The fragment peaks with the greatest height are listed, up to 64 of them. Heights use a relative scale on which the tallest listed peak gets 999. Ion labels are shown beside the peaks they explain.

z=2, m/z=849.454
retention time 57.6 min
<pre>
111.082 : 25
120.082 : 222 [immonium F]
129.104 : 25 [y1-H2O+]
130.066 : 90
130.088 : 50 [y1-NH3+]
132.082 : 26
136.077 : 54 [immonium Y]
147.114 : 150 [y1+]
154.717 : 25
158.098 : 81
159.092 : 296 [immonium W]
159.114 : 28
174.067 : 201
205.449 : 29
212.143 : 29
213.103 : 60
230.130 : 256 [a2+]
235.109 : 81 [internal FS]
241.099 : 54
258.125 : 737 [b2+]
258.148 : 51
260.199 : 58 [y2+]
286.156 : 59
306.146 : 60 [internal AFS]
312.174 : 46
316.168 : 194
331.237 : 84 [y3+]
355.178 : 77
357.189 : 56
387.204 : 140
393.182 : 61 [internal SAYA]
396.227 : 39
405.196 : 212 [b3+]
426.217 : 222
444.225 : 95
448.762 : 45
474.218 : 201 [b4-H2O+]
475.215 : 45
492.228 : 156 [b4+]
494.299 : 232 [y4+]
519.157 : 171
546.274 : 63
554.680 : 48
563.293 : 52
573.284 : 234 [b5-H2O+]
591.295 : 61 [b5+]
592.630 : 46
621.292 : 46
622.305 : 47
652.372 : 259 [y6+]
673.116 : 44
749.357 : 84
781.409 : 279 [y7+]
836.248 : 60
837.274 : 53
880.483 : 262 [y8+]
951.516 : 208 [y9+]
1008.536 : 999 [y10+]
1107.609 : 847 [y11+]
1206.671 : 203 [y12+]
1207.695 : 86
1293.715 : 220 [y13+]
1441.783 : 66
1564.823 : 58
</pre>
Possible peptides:
* WAFSVVGAVESAYAIK (prob. 99%)
Mods: none; Molecular formula: C81H120N18O22; Share of listed intensity explained: 71%; Bond coverage: 13 of 15; Protein: Cathepsin O (CTSO, P43234); Organism: Homo sapiens; Neutral mass: 1696.893 Da; Order not shown by the fragments: W1-A2, S11-A12

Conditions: Source organism: Homo sapiens. These are HCD spectra.